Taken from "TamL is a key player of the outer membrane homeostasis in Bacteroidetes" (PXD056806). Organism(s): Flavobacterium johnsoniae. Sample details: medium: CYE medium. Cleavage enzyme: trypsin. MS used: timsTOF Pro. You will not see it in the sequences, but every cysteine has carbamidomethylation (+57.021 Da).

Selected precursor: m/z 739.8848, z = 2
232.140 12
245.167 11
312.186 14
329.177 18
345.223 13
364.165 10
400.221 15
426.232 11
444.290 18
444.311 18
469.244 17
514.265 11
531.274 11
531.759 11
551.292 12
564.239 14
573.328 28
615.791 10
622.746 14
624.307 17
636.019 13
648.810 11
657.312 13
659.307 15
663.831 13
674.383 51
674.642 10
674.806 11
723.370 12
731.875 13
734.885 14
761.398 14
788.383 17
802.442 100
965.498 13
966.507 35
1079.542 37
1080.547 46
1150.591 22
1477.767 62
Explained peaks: y2 at 232.14, y3 at 345.22, y4 at 444.29, y5 at 573.33, y6 at 674.38, y7 at 802.44, y8 at 965.50, y9 at 1079.54, y10 at 1150.59, b3 at 329.18, b4 at 400.22, b5 at 514.27, y9-H2O(2+) at 531.27, y9-NH3(2+) at 531.76, y11-NH3(2+) at 624.31, b6-H2O at 659.31, y9 M+1 at 1080.55
Candidate: ITNANYQTEVLGR
Assignment confidence: 99%
Close rivals: nothing close
Molecular formula: C63H103N19O22 | Theoretical neutral mass: 1477.7525 Da | From protein: TonB-linked outer membrane protein, SusC/RagA family (SAMN05444388_101374, A0A1M5GE35) | Organism: Flavobacterium johnsoniae | Precursor neutral mass: 1477.755 Da | Residues the ladder does not order: I1-N3, G12-R13